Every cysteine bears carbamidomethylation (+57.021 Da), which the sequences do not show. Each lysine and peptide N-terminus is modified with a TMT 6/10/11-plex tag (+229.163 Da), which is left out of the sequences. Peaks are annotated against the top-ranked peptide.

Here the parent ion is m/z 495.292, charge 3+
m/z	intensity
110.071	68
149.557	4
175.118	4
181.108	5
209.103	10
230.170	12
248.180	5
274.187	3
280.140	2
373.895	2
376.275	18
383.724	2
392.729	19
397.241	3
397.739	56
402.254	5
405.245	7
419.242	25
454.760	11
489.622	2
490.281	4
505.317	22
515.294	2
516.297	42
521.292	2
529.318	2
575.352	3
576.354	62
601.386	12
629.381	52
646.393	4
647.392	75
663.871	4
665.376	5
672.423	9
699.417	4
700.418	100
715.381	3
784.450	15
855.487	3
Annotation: 376.275 -> y1; 505.317 -> y2; 576.354 -> y3; 647.392 -> y4; 784.450 -> y5; 392.729 -> y5^2; 855.487 -> y6; 402.254 -> b2; 516.297 -> b3; 629.381 -> b4; 700.418 -> b5; 419.242 -> b6^2; 454.760 -> b7^2; 490.281 -> b8^2; 383.724 -> y5-H2O^2; 601.386 -> a4; 672.423 -> a5; 181.108 -> AH-CO internal; 209.103 -> AH internal; 280.140 -> AHA internal; 110.071 -> immonium H; 230.170 -> tag ion
Best candidate: TANLAHAAEK (99%)
Modifications: only the fixed ones; Chemical formula: C59[13C]8H112N16[15N]2O19; Explained intensity: 83%; Bonds covered: 8 of 9; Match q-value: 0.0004

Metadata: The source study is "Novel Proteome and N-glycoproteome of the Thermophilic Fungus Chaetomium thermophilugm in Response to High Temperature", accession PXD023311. The sample analysed here came from Thermochaetoides thermophila. Sample conditions: strain: CGMCC 3.17990; material: mycelium; medium: CCM medium; time: 3 days growth; temperature: 30, 50 and 55 °C mixed in one TMT set; fraction: 2. The enzyme used for digestion was trypsin. Recorded with HCD fragmentation (instrument: Q Exactive Plus).